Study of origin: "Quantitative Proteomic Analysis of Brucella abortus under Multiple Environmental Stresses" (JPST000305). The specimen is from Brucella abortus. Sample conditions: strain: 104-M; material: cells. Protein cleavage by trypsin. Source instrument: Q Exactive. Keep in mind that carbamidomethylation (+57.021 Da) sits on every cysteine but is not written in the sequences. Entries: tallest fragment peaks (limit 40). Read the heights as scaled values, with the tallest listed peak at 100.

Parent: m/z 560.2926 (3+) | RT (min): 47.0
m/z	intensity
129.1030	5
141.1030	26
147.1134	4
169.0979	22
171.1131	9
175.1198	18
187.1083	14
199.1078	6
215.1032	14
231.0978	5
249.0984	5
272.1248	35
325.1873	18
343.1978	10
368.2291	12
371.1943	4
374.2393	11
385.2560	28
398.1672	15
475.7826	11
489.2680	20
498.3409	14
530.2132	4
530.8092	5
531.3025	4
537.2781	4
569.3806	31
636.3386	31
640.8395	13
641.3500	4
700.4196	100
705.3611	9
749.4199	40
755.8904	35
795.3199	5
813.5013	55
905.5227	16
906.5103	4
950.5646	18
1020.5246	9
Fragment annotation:
141.1030,a2
169.0979,b2
171.1131,internal PT-CO
175.1198,y1
199.1078,internal PT
231.0978,internal TE
368.2291,y3-NH3
385.2560,y3
475.7826,y8++
498.3409,y4
530.2132,internal PTESD
531.3025,y9-NH3++
569.3806,y5
640.8395,y11++
700.4196,y6
705.3611,y12++
755.8904,y13++
813.5013,y7
950.5646,y8
Ranked matches:
- APTESDQHIMALPLR	0.99
Mods: none; Formula: C72H119N21O23S; Intensity explained: 61%; From protein: NtrX, nitrogen regulation protein NtrX (ntrX, Q57D23); Residues the ladder does not order: A1-P2, S5-Q7, P13-L14